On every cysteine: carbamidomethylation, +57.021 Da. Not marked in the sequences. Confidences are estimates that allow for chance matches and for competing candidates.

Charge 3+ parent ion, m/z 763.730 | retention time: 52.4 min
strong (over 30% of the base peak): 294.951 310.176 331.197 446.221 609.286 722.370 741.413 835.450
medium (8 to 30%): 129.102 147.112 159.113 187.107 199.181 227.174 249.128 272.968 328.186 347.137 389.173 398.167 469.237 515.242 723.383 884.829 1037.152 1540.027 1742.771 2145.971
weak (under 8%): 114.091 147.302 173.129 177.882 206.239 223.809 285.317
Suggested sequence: GDVSGVLIAGGENGNIILYDPSK picked at isotope +1 85%; another sequence or form 15%
Monoisotopic mass: 2287.1696 Da
Intensity explained: 61%
Cleavages seen: 8 of 22
Source protein: Protein transport protein Sec31A (SEC31A, O94979)
Precursor neutral mass: 2288.168 Da (M+1 peak)
Residues the ladder does not order: G1-V6, A9-I16, P21-S22
Explained peaks:
147.112,y1
331.197,y3
446.221,y4
609.286,y5
722.370,y6
835.450,y7
515.242,b6
741.413,b8
129.102,y1-H2O
398.167,b5-H2O
159.113,internal VS-CO
187.107,internal VS
199.181,internal LI-CO
227.174,internal LI

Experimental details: Origin (species): Homo sapiens. The proteins had been digested by trypsin. Fragmentation mode: HCD.